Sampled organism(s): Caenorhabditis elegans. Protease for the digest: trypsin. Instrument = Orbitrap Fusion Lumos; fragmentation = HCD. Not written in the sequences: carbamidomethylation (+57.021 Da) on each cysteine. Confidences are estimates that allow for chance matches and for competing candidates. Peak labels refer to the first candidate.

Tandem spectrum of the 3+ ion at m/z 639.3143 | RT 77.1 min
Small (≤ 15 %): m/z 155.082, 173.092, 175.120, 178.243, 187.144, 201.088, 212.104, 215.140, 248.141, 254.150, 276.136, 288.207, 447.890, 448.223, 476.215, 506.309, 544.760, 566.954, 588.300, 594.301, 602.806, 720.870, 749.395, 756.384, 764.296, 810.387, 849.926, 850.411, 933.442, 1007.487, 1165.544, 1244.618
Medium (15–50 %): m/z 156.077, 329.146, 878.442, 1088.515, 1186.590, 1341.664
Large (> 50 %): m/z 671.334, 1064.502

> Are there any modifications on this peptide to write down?
No, none.

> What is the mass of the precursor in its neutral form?
1914.921 Da, the result of (m/z minus 1.00728) times 3.

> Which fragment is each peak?
671.33 y12++; 156.08 y1+; 329.15 b3+; 1088.52 y9+; 1341.66 y12+; 201.09 b2+; 594.30 y10++; 448.22 a4+; 173.09 a2+; 276.14 int. QF; 720.87 y13++; 476.22 b4+; 254.15 int. VPG; 155.08 int. PG; 544.76 y9++; 1244.62 y11+; 849.93 y15-NH3++; 248.14 int. QF-CO

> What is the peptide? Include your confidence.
{"AEQFVPGVGFEADREKH": "99%"}